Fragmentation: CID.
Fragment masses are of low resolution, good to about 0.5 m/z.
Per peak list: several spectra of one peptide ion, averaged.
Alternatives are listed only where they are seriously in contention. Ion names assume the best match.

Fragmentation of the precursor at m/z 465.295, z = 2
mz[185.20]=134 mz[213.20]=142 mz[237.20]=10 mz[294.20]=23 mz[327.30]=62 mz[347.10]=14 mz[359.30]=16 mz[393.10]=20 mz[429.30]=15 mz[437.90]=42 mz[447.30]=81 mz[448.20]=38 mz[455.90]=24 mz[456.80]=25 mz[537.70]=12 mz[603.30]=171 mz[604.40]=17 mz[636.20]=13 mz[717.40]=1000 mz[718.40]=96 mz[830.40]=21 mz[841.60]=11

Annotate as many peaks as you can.
294.20 is y2 +FK; 603.30 is y5 +PLV; 717.40 is y6 +N; 830.40 is y7 +I; 213.20 is b2 +VI; 327.30 is b3 +N; 185.20 is a2; 604.40 is y5+i; 718.40 is y6+i

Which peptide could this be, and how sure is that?
VINPLVFK 0.99

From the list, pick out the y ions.
y2, y5, y6 and y7.

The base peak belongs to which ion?
The m/z 717.40 peak is y6, meaning the last 6 residues (NPLVFK), charge 1+.

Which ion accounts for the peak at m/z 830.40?
The signal at m/z 830.40 is annotated y7: the last 7 residues (INPLVFK), charge 1+.

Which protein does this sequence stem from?
SAGA complex/NuA4 acetyltransferase complex subunit Tra1 (tra1, Q9HFE8), residues 1722 to 1729.